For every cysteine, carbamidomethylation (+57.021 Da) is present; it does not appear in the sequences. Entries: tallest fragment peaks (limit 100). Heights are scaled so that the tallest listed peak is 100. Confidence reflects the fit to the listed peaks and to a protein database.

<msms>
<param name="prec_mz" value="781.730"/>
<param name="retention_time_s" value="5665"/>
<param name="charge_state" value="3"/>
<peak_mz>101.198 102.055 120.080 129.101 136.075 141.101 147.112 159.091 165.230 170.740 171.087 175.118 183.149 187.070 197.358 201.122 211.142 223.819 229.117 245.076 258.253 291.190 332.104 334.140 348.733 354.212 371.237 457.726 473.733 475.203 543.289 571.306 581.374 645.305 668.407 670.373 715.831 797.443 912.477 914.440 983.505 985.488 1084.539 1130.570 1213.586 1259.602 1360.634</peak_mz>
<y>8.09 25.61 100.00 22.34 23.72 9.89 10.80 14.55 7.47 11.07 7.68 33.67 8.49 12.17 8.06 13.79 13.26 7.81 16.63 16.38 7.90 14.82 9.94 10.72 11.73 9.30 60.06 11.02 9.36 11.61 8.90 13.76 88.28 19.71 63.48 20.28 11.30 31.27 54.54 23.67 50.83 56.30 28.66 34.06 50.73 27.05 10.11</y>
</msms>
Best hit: KIDDVVEDAVEFADESPLPVR (confident)
Modified residues: none; Molecular formula: C103H163N25O37; Intensity explained: 80%; Backbone bonds with an ion: 13 of 20; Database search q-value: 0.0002; Species: Marchantia polymorpha; Order not shown by the fragments: K1-V5, E7-D8, P17-L18, P19-V20
What each peak is: 120.08 -> imm F, 581.37 -> y5, 668.41 -> y6, 371.24 -> y3, 985.49 -> b9, 912.48 -> y8, 983.51 -> y9, 1213.59 -> b11, 1130.57 -> y10, 175.12 -> y1, 797.44 -> y7, 1084.54 -> b10, 1259.60 -> y11, 102.06 -> imm E, 914.44 -> b8, 670.37 -> b6, 229.12 -> internal ID, 245.08 -> internal ED, 291.19 -> y5 2+, 201.12 -> internal ID-CO, 571.31 -> b5, 211.14 -> internal PL, 187.07 -> internal DA, 457.73 -> b8 2+, 334.14 -> internal FAD, 1360.63 -> b12, 354.21 -> y3-NH3, 183.15 -> internal PL-CO

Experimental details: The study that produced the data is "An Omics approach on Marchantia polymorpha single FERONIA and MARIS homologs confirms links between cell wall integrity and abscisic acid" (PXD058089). The sample analysed here came from Marchantia polymorpha. Sample details: run type: fraction series; material: thallus with rhizoids; pooled conditions: Tak-1, Tak-2, Mpfer-1, Mpmri-1; extract: strong cation exchange fractionation; fraction: SCX fraction 6. For digestion, trypsin was used. Recorded with HCD fragmentation (instrument: Q Exactive Plus).